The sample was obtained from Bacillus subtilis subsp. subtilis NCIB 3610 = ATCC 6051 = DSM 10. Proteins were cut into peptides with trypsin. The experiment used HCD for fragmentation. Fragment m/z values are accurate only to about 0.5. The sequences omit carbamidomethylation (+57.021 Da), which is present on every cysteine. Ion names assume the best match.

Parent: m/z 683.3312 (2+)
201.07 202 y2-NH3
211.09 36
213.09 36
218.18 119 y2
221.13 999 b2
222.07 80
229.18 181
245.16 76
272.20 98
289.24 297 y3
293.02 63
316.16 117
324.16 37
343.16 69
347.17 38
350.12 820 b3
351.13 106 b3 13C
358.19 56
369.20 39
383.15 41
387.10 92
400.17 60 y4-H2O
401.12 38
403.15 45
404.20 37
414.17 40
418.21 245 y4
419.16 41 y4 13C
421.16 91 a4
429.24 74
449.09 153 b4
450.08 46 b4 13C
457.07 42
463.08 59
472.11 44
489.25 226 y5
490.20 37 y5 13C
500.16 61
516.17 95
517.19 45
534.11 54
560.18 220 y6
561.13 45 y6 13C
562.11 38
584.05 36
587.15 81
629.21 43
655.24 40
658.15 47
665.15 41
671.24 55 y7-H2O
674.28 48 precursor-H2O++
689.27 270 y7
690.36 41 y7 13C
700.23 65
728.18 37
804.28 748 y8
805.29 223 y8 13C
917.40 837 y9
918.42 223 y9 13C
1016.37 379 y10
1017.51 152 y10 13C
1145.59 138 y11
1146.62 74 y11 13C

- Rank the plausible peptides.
  GYEVLDEAAEAAK
Confidence: 99%

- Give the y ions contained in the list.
  y2, y3, y4, y5, y6, y7, y8, y9, y10 and y11.